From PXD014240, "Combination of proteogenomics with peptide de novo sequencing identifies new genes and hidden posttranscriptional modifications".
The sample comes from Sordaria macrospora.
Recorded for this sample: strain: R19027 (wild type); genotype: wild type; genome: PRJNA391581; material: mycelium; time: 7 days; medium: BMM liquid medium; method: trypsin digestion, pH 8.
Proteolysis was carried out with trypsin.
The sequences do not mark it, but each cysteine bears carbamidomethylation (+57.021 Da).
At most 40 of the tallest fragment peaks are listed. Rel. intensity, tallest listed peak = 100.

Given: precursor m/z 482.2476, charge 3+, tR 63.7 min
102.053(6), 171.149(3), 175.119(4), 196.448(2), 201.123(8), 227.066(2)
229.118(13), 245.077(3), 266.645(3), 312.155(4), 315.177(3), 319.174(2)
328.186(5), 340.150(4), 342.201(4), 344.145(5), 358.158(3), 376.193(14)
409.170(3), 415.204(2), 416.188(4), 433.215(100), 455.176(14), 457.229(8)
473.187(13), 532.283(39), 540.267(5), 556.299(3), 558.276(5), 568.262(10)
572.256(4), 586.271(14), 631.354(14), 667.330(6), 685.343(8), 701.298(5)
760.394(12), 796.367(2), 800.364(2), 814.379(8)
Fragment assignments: y1 = 175.119; y3 = 319.174; y4 = 376.193; y5 = 433.215; y6 = 532.283; y6++ = 266.645; y7 = 631.354; y8 = 760.394; b2 = 245.077; b3 = 358.158; b4 = 473.187; b5 = 586.271; b6 = 685.343; b7 = 814.379; y5-H2O = 415.204; y5-NH3 = 416.188; b2-H2O = 227.066; b3-H2O = 340.150; b4-H2O = 455.176; b5-H2O = 568.262; b6-H2O = 667.330; b7-H2O = 796.367; a1 = 102.053; a5 = 558.276; internal-DI-CO = 201.123; internal-DI = 229.118; internal-DIV = 328.186; internal-IDI = 342.201; internal-DID = 344.145; internal-DIDI = 457.229
Candidate: EDIDIVEVVGGGSR
Match probability: 99%
Mass error: +0.3 ppm | Explained intensity: 90% | From protein: Heat shock protein Hsp88 (SMACR_01721, A0A8S8ZYJ1) | Location: 331-344 | Species: Sordaria macrospora | Observed mass: 1443.721 Da | Residues whose order the peaks leave open: E1-D2, G12-S13